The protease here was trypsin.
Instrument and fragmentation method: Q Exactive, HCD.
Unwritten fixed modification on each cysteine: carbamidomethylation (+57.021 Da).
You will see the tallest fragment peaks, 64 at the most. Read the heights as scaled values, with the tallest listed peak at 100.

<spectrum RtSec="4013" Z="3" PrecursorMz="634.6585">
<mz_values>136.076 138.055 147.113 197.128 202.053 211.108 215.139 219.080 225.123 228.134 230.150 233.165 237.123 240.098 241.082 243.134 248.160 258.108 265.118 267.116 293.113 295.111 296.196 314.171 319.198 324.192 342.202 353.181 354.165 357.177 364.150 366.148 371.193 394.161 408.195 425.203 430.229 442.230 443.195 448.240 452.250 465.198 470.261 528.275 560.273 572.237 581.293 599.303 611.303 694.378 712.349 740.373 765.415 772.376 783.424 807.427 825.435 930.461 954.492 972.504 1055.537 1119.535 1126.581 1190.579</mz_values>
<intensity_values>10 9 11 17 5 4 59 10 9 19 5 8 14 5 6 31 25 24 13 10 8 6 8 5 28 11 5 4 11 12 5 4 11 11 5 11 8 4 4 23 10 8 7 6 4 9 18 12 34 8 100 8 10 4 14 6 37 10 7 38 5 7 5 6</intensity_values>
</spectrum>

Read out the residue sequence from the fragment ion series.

The precursor at m/z 634.6585 with charge 3+ has a neutral mass of 1900.954 Da.

The y ladder begins at 19.018 (water plus a proton) and is read from the C-terminus:
y1 147.113: +128.095 = K
y2 248.160: +101.047 = T
y3 319.198: +71.038 = A
y4 448.240: +129.042 = E
y5 611.303: +163.063 = Y
y6 712.349: +101.046 = T
y7 825.435: +113.086 = L/I
y8 972.504: +147.069 = F
y9 1119.535: +147.031 = M(+15.99)
y10 1190.579: +71.044 = A
Last y ion to whole peptide (MH+): 711.38 = residues left unassigned

b ladder as read from the N-terminus, with a proton (1.007) as the base:
b2 243.134: +242.127 = a gap that fits E + L/I, or K + N (order open)
b3 342.202: +99.068 = V
b4 470.261: +128.059 = Q
b5 599.303: +129.042 = E
b7 783.424: +184.121 = a gap that fits A + L/I (order open)
b8 930.461: +147.037 = M(+15.99)

Across the two ladders, b 599.303 to the complement of y 1190.579: 113.09 = L/I

These steps get as far as (242.127 Da)VQELAM[Oxidation]FLTYEATK, leaving the gaps open. Leu and Ile weigh the same, so both are written L.

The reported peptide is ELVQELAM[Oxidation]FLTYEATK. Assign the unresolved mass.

242.127: EL, 242.127 by calculation
Total: 1900.949 Da calculated, 1900.954 Da from the precursor.

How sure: 99%
Peak assignments:
- imm. Y, 136.08
- y1, 147.11
- a2, 215.14
- int AM[Oxidation], 219.08
- b2-H2O, 225.12
- int VQ, 228.13
- y2-H2O, 230.15
- int TY-CO, 237.12
- int QE-H2O, 240.10
- b2, 243.13
- y2, 248.16
- int QE, 258.11
- int TY, 265.12
- int M[Oxidation]F-CO, 267.12
- int YE, 293.11
- int M[Oxidation]F, 295.11
- int ELA, 314.17
- y3, 319.20
- b3-H2O, 324.19
- b3, 342.20
- int QEL-H2O, 353.18
- int VQE, 357.18
- int YEA, 364.15
- int AM[Oxidation]F, 366.15
- int QEL, 371.19
- int TYE, 394.16
- int M[Oxidation]FL, 408.20
- y4-H2O, 430.23
- int QELA, 442.23
- y4, 448.24
- b4-H2O, 452.25
- int TYEA, 465.20
- b4, 470.26
- y9-CH4SO 2+, 528.28
- y9 2+, 560.27
- b5-H2O, 581.29
- b5, 599.30
- y5, 611.30
- b6-H2O, 694.38
- y6, 712.35
- b7-H2O, 765.42
- y13-NH3 2+, 772.38
- b7, 783.42
- y7-H2O, 807.43
- y7, 825.44
- b8, 930.46
- y8-H2O, 954.49
- y8, 972.50
- y9-CH4SO, 1055.54
- y9, 1119.54
- y10-CH4SO, 1126.58
- y10, 1190.58